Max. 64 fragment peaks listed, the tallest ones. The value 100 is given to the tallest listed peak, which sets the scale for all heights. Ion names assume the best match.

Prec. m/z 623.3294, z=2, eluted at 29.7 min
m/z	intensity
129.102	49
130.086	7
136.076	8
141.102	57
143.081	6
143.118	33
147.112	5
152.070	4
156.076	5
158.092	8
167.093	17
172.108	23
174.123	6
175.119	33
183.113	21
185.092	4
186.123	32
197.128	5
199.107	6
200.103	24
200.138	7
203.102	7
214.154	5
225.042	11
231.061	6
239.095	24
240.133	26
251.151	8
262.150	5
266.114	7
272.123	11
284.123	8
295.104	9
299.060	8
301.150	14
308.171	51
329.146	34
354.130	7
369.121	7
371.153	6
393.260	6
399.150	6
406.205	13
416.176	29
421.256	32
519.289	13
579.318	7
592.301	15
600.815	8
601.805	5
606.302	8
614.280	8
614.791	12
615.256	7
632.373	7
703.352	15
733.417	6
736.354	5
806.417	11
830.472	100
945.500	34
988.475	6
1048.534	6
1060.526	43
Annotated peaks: 158.092 y1-NH3, 175.119 y1, 186.123 b1, 284.123 b2-NH3, 301.150 b2, 399.150 b3-NH3, 406.205 y4, 416.176 b3, 519.289 y5, 614.280 b5, 632.373 y6, 733.417 y7, 830.472 y8, 945.500 y9, 1060.526 y10
Candidate: (+57.02)-KDDPTLLSSGR 80%; else K(+57.02)DDPTLLSSGR 5%
Protein: Protein-L-isoaspartate(D-aspartate) O-methyltransferase (PCMT1, P22061) | Protein positions: 125-135 | Species: Homo sapiens

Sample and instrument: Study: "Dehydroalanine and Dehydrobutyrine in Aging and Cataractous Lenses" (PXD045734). Organism of origin: Homo sapiens. Experimental condition: material: lens fiber cells; extract: urea-insoluble fraction; lens region: cortex. The protease used was trypsin. Precursors were fragmented using HCD; instrument: Q Exactive.